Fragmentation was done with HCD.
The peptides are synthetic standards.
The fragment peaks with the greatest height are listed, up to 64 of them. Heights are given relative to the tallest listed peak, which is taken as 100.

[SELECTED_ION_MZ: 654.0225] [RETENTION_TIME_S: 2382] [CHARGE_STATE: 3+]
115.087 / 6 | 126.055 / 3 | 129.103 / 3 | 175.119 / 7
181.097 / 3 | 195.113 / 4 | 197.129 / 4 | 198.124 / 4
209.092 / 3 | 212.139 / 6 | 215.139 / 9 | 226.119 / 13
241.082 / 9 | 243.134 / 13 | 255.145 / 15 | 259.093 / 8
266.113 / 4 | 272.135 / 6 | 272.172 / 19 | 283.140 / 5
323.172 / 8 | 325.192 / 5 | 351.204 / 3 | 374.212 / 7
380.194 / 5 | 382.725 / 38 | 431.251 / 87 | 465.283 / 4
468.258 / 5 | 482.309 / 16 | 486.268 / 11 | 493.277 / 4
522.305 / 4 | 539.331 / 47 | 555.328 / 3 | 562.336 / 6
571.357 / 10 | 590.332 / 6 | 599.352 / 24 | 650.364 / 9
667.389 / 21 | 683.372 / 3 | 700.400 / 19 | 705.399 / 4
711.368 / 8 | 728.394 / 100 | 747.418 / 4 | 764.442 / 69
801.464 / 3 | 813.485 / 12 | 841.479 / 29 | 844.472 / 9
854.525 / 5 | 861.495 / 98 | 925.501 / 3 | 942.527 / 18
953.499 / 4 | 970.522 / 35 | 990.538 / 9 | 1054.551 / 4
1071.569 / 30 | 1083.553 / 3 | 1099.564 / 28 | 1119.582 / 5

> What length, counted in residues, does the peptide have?
17 amino acid residues.

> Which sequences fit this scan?
RDLTLELEEPPQGPLPR
Confidence: 99%
Not ruled out: -

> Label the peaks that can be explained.
175.12 [y1], 195.11 [int(PP)], 197.13 [int(LT-H2O)], 198.12 [int(PQ-CO)], 215.14 [int(LT)], 226.12 [int(PQ)], 241.08 [int(EE-H2O)], 243.13 [int(LE)], 255.15 [y2-NH3], 259.09 [int(EE)], 272.14 [b2], 272.17 [y2], 283.14 [int(PQG)], 323.17 [int(PPQ)], 374.21 [y7-NH3^2], 380.19 [int(PPQG)], 382.73 [y7^2], 431.25 [y8^2], 465.28 [y4-NH3], 468.26 [b4-H2O], 482.31 [y4], 486.27 [b4], 493.28 [int(PQGPL)], 522.31 [y5-NH3], 539.33 [y5], 571.36 [a5], 590.33 [int(PPQGPL)], 599.35 [b5], 650.36 [y6-NH3], 667.39 [y6], 700.40 [a6], 711.37 [b12^2], 728.39 [b6], 747.42 [y7-NH3], 764.44 [y7], 813.49 [a7], 841.48 [b7], 844.47 [y8-NH3], 861.50 [y8], 942.53 [a8], 953.50 [b8-NH3], 970.52 [b8], 990.54 [y9], 1071.57 [a9], 1099.56 [b9], 1119.58 [y10]

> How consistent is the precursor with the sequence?
Theoretical m/z 654.0215; mass error +1.6 ppm.